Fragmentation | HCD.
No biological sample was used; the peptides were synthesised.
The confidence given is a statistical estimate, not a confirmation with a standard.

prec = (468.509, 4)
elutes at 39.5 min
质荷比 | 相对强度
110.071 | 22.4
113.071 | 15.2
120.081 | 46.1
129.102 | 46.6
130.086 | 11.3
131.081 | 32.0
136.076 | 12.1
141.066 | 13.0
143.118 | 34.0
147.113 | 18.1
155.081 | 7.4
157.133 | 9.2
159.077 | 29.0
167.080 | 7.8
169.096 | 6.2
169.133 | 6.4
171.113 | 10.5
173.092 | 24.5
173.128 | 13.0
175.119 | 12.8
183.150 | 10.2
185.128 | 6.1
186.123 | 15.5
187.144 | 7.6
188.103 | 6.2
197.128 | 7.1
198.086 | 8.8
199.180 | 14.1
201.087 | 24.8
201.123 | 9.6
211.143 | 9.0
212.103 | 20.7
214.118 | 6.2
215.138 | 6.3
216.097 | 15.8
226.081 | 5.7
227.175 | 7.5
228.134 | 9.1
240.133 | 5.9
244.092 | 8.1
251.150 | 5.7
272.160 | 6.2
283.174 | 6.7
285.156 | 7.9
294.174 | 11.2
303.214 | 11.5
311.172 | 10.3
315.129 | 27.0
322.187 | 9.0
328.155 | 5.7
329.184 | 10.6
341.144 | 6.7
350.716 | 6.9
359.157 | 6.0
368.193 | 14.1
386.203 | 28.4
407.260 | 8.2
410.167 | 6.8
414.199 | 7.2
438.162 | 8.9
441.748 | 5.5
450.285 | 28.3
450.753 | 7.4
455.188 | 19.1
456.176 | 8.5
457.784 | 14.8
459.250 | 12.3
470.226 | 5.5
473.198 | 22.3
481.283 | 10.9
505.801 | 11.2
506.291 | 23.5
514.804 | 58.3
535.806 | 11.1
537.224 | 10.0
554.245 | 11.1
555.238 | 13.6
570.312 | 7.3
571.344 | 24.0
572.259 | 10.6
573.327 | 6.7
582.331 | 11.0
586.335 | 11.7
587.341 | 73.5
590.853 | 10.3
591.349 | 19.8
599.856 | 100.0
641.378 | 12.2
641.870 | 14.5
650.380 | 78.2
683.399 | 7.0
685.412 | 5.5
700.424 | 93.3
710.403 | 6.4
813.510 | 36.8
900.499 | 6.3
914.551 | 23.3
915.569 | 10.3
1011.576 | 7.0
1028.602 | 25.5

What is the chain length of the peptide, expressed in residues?
The peptide is 17 residues long.

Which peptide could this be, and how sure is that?
#1 GTAENVTGLNTILHFRK [99%]

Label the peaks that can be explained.
y10++ 599.856
y5 700.424
y11++ 650.380
y4 587.341
y8++ 514.804
y1-H2O 129.102
F immonium 120.081
y6 813.510
internal-GL-CO 143.118
a2 131.081
b2 159.077
internal-TGLN 386.203
y3 450.285
internal-AEN 315.129
y8 1028.602
internal-AE 201.087
internal-TA 173.092
y9++ 571.344
y8-NH3++ 506.291
y7 914.551
H immonium 110.071
b5 473.198
b3-H2O 212.103
y10-NH3++ 591.349
b5-H2O 455.188
y1 147.113
internal-NT 216.097
internal-NV-CO 186.123
y7++ 457.784
y11-NH3++ 641.870
internal-IL-CO 199.180
b6-NH3 555.238
internal-VT-CO 173.128
b2-H2O 141.066
y11-H2O++ 641.378
y2 303.214
y1-NH3 130.086
y8-H2O++ 505.801
y4++ 294.174
internal-LNT 329.184
internal-GL 171.113
internal-LNT-H2O 311.172
y10-H2O++ 590.853
internal-VT 201.123
internal-LN 228.134
internal-NT-H2O 198.086
b5-NH3 456.176
y6++ 407.260
internal-EN 244.092
internal-GLN 285.156
internal-TI-CO 187.144
internal-IL 227.175
internal-TA-H2O 155.081
y4-NH3 570.312
internal-AENV 414.199
internal-TI-H2O 197.128
y8-NH3 1011.576
y5-NH3 683.399
y5++ 350.716
b4-H2O 341.144
internal-TI 215.138
internal-NT-CO 188.103
internal-NV 214.118
internal-TGL 272.160
b4 359.157
internal-LH 251.150
internal-EN-H2O 226.081

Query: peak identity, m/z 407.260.
At m/z 407.260: y6++, corresponding to the last 6 residues (ILHFRK), charge 2+.

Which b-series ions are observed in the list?
b2, b4 and b5.